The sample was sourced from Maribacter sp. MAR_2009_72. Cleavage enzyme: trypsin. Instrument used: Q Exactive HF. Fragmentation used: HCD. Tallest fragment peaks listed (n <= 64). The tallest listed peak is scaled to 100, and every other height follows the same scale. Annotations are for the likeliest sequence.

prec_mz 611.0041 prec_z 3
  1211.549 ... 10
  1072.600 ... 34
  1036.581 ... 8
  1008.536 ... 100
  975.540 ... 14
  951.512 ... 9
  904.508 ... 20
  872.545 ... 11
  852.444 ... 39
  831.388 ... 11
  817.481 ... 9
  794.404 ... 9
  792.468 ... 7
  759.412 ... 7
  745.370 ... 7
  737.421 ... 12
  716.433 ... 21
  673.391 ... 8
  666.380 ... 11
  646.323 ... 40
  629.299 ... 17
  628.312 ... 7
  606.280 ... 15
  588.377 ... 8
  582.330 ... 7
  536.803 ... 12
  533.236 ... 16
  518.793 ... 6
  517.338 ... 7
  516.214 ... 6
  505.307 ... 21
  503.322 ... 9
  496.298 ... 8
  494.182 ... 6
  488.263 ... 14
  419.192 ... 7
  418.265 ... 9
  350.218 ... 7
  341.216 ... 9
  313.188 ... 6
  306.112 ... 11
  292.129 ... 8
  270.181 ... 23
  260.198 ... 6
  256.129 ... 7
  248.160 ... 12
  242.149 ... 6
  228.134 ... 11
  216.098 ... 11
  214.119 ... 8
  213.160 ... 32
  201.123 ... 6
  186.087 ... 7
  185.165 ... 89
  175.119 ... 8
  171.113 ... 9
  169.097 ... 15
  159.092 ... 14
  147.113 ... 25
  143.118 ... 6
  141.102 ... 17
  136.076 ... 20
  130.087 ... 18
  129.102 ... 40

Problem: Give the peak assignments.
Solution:
129.102: y1-H2O
130.087: y1-NH3
147.113: y1
201.123: y4-NH3^2
242.149: internal AAV
248.160: y2
256.129: internal PAS
306.112: b3
313.188: internal AAVA
341.216: internal LNI
418.265: y4
419.192: b4
516.214: b5-NH3
517.338: y5
533.236: b5
536.803: y12^2
588.377: y6
628.312: b6-H2O
629.299: b6-NH3
646.323: b6
716.433: y8
759.412: b7
817.481: y9
904.508: y10
975.540: y11
1072.600: y12

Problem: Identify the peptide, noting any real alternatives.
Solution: SAM(ox)LNIIPASTGAAVAVTK 99%
Looks chimeric with: VIGVDAYGSVLK, charge 2, m/z 610.85; its peaks: b2 213.160, y2 260.198, b3 270.181, y5 503.322, y6 666.380, y7 737.421, y8 852.444, y9 951.512, y10 1008.536